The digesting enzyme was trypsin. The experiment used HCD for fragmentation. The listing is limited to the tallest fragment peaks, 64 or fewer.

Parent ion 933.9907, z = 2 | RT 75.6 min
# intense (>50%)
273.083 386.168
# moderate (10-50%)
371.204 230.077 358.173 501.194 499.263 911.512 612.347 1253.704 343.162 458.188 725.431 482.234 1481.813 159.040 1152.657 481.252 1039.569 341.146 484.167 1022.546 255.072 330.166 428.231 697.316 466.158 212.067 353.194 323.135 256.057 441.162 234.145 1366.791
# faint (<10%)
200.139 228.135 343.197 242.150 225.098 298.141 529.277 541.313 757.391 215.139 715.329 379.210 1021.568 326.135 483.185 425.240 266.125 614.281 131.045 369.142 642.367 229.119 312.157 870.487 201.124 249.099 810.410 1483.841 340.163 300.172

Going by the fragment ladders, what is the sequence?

From precursor m/z 933.9907 and charge 2+, the neutral mass comes to 1865.967 Da.

Stepping through the y ions from the C-terminus, beginning from water plus a proton (19.018):
y2 234.145: +215.127 = a gap that fits K + S (order open)
y3 371.204: +137.059 = H
y4 499.263: +128.059 = Q
y5 612.347: +113.084 = L/I
y6 725.431: +113.084 = L/I
y7 911.512: +186.081 = W
y8 1039.569: +128.057 = Q
y9 1152.657: +113.088 = L/I
y10 1253.704: +101.047 = T
y11 1366.791: +113.087 = L/I
y12 1481.813: +115.022 = D
Subtracting the last y ion from MH+: 385.16 = residues not identified by this step

Reading from the N-terminal end, the b series starts at a proton (1.007):
b1 159.040: +158.033 = D with the terminal +43.01
b2 273.083: +114.043 = N
b3 386.168: +113.085 = L/I
b4 501.194: +115.026 = D
b5 614.281: +113.087 = L/I
b6 715.329: +101.048 = T

The steps fix [Carbamyl]-DNLDLTLQWLLQH<gap 215.127>, where a mass stands for residues that they leave open. Any L could be I.

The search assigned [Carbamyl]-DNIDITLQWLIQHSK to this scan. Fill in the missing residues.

215.127 = SK (calculated 215.127)
The peptide's calculated mass is 1865.964 Da.

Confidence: secure
Peak assignments: 131.05: a1 | 159.04: b1 | 200.14: internal NI-CO | 201.12: internal ID-CO | 215.14: internal IT | 225.10: internal HS | 228.14: internal NI | 229.12: internal ID | 234.15: y2 | 242.15: internal LQ | 255.07: b2-H2O | 256.06: b2-NH3 | 266.13: internal QH | 273.08: b2 | 300.17: internal WL | 312.16: internal DIT-H2O | 330.17: internal DIT | 343.16: internal NID | 343.20: internal TLQ | 353.19: y3-H2O | 358.17: a3 | 369.14: b3-NH3 | 371.20: y3 | 379.21: internal IQH | 386.17: b3 | 428.23: internal LQW | 481.25: y4-H2O | 482.23: y4-NH3 | 483.19: b4-H2O | 484.17: b4-NH3 | 499.26: y4 | 501.19: b4 | 529.28: internal TLQW | 541.31: internal LQWL | 612.35: y5 | 614.28: b5 | 697.32: b6-H2O | 715.33: b6 | 725.43: y6 | 911.51: y7 | 1021.57: y8-H2O | 1022.55: y8-NH3 | 1039.57: y8 | 1152.66: y9 | 1253.70: y10 | 1366.79: y11 | 1481.81: y12